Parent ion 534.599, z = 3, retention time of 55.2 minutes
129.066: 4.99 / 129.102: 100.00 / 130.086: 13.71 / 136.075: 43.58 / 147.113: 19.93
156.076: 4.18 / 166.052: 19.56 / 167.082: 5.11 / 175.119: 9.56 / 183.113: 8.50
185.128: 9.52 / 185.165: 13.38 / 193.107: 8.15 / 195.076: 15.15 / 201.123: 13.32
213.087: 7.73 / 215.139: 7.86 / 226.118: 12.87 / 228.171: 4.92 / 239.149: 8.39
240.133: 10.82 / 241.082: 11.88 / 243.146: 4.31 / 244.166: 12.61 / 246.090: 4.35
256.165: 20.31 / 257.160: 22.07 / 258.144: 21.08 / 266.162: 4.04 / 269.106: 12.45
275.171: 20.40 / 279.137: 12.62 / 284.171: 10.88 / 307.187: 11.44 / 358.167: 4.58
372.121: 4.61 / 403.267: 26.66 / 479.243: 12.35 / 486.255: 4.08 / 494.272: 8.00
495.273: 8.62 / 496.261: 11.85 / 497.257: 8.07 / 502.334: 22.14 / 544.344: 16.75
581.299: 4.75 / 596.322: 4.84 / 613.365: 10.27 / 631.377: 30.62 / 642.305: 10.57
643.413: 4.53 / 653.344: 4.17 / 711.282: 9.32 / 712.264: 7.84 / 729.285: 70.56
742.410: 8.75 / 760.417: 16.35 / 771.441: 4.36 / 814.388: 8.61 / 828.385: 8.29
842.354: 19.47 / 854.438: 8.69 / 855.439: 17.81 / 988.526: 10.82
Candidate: (-17.03)-QEMNKDLEEVKQK, probability 99%
Modifications: cyclisation to pyroglutamate on the N-terminus; Calculated mass: 1600.7767 Da; Bond coverage: 10 of 12; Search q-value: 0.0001; Order taken from the database: Q1-E2, N4-K5
What each peak is: 129.10 y1-H2O, 130.09 y1-NH3, 147.11 y1, 213.09 a2, 241.08 b2, 257.16 y2-H2O, 258.14 y2-NH3, 275.17 y2, 307.19 y5-H2O++, 372.12 b3, 403.27 y3, 486.26 y8-NH3++, 502.33 y4, 613.37 y5-H2O, 631.38 y5, 711.28 b6-H2O, 712.26 b6-NH3, 729.29 b6, 742.41 y6-H2O, 760.42 y6, 988.53 y8

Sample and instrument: Protease for the digest: trypsin. The instrument in this experiment was Q Exactive Plus.